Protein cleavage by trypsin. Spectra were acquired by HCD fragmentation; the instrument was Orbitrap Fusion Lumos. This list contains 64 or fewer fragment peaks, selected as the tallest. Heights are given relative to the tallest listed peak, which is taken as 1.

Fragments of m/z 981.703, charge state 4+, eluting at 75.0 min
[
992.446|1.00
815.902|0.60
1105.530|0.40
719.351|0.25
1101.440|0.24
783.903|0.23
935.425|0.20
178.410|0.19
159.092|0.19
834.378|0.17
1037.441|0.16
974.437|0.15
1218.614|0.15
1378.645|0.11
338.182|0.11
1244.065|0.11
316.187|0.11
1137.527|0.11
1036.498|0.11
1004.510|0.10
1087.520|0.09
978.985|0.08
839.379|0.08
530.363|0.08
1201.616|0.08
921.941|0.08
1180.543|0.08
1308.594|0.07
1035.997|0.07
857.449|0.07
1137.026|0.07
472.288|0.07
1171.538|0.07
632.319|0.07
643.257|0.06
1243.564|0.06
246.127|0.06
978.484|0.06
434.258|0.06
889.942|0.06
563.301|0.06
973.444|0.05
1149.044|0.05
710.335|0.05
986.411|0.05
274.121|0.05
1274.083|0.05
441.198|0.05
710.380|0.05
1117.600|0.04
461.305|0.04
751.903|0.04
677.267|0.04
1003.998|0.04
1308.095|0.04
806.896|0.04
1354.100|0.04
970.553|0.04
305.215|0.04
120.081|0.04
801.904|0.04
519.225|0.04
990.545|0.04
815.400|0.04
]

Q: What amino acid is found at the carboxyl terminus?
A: Residue: leucine or isoleucine (L/I).

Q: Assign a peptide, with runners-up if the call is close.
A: [+304.2071]-EEM[+15.9949]EM[+15.9949]DPK[+304.2071]PDLDSDSWC[+57.0215]LLGTDSC[+57.0215]RPSL - 99%

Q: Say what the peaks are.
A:
  159.092 W immonium
  246.127 int C[+57.0215]L-CO
  274.121 int C[+57.0215]L
  305.215 whole tag
  316.187 y3
  434.258 b1
  441.198 int PDLD
  472.288 y4
  530.363 int PK[+304.2071]
  563.301 b2
  632.319 y5
  643.257 int PDLDSD
  710.335 b3
  719.351 y6
  806.896 b8-H2O^2
  815.902 b8^2
  834.378 y7
  839.379 b4
  921.941 b10^2
  935.425 y8
  970.553 int PK[+304.2071]PDLD
  974.437 y9-H2O
  978.484 b11^2
  978.985 b11^2 isotope
  986.411 b5
  992.446 y9
  1035.997 b12^2
  1036.498 b12^2 isotope
  1037.441 b6-CH4SO
  1087.520 y10-H2O
  1101.440 b6
  1105.530 y10
  1137.026 b14^2
  1137.527 b14^2 isotope
  1171.538 b15-H2O^2
  1180.543 b15^2
  1218.614 y11
  1378.645 y12